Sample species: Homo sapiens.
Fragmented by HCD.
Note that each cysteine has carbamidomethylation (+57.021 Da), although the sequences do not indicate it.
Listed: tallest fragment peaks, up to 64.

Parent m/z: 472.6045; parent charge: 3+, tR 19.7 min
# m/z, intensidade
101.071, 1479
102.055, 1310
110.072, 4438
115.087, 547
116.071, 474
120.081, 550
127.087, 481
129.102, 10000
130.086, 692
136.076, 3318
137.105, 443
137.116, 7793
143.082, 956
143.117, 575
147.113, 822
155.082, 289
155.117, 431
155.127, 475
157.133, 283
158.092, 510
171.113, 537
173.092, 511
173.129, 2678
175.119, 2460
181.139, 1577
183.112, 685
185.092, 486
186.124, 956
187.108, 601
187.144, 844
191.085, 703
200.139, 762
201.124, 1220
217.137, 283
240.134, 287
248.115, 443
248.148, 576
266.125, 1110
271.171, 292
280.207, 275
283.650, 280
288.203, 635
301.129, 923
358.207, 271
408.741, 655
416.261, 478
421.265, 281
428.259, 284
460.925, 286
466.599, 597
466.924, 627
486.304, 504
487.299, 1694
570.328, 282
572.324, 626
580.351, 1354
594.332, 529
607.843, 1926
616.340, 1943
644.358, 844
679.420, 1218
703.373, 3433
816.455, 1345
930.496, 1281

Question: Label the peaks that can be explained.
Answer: 175.12 = y1 +R | 288.20 = y2 +L | 416.26 = y3 +Q | 487.30 = y4 +A | 616.34 = y5 +E | 703.37 = y6 +S | 816.46 = y7 +L | 930.50 = y8 +N | 644.36 = y12++ | 200.14 = b2 +KA | 358.21 = b4 +TG | 486.30 = b5 +K | 158.09 = y1-NH3 | 183.11 = b2-NH3 | 466.60 = precursor-H2O+++ | 466.92 = precursor-NH3+++ | 101.07 = Q immonium | 102.06 = E immonium

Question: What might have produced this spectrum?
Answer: KATGKNLSEAQLR [99%]

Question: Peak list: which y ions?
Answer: y1, y2, y3, y4, y5, y6, y7, y8 and y12.